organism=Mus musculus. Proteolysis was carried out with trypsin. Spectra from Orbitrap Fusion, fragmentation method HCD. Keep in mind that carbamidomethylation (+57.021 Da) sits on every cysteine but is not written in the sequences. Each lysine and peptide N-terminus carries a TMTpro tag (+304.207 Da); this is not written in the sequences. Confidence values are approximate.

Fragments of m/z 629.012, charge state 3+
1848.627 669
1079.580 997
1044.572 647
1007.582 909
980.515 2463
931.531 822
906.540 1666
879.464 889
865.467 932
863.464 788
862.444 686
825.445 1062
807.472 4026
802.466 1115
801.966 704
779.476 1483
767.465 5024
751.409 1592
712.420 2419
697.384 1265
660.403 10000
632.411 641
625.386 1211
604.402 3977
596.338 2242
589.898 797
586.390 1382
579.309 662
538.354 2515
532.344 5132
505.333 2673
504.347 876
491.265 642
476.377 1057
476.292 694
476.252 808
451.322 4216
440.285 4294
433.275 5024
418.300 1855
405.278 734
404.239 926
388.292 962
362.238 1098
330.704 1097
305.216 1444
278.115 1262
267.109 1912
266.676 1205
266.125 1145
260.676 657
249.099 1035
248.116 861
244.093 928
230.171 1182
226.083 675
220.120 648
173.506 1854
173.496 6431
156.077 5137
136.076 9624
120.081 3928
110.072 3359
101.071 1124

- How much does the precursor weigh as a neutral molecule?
  Subtract 1.00728 from the m/z and multiply the result by 3: 1884.014 Da.

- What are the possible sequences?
  1. ISVYYNESSSK, probability 0.99

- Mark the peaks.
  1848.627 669 unknown
1079.580 997 unknown
1044.572 647 b6
1007.582 909 unknown
980.515 2463 unknown
931.531 822 unknown
906.540 1666 unknown
879.464 889 unknown
865.467 932 unknown
863.464 788 unknown
862.444 686 unknown
825.445 1062 unknown
807.472 4026 unknown
802.466 1115 unknown
801.966 704 unknown
779.476 1483 unknown
767.465 5024 b4
751.409 1592 unknown
712.420 2419 y4
697.384 1265 unknown
660.403 10000 unknown
632.411 641 unknown
625.386 1211 y3
604.402 3977 b3
596.338 2242 unknown
589.898 797 unknown
586.390 1382 b3-H2O
579.309 662 unknown
538.354 2515 y2
532.344 5132 unknown
505.333 2673 b2
504.347 876 unknown
491.265 642 unknown
476.377 1057 unknown
476.292 694 unknown
476.252 808 unknown
451.322 4216 y1
440.285 4294 unknown
433.275 5024 unknown
418.300 1855 b1
405.278 734 unknown
404.239 926 unknown
388.292 962 unknown
362.238 1098 unknown
330.704 1097 unknown
305.216 1444 whole tag
278.115 1262 unknown
267.109 1912 unknown
266.676 1205 unknown
266.125 1145 unknown
260.676 657 y2-H2O^2
249.099 1035 unknown
248.116 861 unknown
244.093 928 unknown
230.171 1182 unknown
226.083 675 unknown
220.120 648 unknown
173.506 1854 unknown
173.496 6431 unknown
156.077 5137 unknown
136.076 9624 imm Y
120.081 3928 unknown
110.072 3359 unknown
101.071 1124 unknown

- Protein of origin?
  Tubulin beta-6 chain (Tubb6, Q922F4), residues 47 to 57.

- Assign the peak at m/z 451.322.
  m/z 451.322 represents y1, namely the last residue (K), charge 1+.

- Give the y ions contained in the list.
  y1, y2, y3 and y4.